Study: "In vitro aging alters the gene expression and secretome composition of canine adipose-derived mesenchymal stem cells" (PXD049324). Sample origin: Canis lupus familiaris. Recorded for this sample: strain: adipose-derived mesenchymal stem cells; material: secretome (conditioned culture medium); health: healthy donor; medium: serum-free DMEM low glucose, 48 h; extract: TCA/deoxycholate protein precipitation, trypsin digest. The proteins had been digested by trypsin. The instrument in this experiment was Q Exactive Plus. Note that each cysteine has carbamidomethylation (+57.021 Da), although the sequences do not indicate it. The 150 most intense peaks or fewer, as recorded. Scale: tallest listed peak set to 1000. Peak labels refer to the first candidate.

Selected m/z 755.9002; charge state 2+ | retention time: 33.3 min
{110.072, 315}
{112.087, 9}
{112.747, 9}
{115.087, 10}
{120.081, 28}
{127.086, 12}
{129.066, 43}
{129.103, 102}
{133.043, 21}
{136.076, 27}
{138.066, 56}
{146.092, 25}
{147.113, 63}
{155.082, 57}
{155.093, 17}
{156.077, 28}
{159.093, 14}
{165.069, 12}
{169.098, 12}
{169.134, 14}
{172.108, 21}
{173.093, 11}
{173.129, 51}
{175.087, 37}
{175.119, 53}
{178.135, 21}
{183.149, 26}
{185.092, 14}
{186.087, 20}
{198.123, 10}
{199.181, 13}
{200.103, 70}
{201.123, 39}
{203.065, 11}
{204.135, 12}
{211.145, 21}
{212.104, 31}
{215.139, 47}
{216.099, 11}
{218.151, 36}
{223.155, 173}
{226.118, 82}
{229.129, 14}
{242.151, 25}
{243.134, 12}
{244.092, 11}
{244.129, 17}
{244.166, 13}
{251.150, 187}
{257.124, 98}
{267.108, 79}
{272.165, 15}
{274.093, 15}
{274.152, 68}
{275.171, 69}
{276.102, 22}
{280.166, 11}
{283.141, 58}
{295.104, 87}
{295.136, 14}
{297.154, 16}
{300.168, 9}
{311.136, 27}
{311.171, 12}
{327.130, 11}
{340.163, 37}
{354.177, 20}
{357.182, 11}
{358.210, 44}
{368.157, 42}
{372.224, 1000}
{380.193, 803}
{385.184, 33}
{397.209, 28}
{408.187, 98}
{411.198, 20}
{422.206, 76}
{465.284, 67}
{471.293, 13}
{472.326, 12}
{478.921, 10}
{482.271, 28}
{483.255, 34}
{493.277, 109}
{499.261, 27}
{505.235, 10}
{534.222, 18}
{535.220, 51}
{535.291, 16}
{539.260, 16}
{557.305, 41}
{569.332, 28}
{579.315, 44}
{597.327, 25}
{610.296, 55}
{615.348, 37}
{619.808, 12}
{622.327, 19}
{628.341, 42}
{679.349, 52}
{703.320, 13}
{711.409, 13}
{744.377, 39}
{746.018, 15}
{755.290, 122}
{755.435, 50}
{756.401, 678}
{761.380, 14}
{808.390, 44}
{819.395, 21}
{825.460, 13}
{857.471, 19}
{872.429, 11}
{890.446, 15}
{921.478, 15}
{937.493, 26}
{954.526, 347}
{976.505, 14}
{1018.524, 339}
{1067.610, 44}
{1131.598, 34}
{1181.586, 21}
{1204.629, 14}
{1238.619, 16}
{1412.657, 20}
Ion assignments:
ion	m/z
y1	147.113
y2	275.171
y3	422.206
y4	535.291
y5	622.327
y6	679.349
y7	808.390
y8	921.478
y9	1018.524
y10	1131.598
b2	243.134
b3	380.193
b4	493.277
b9	976.505
y1-18	129.103
y3-64	358.210
y4-64	471.293
y6-64	615.348
y8-64	857.471
y9-64	954.526
y10-64	1067.610
y10-18(2+)	557.305
a2	215.139
a4	465.284
internal PLEG	397.209
internal PLEGSI	597.327
imm. H	110.072
Matches:
* IEHLPLEGSIM[Oxidation]QK - 99%
Share of listed intensity explained: 37%
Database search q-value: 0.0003
Precursor neutral mass: 1509.786 Da
Stretches of unproven order: I1-E2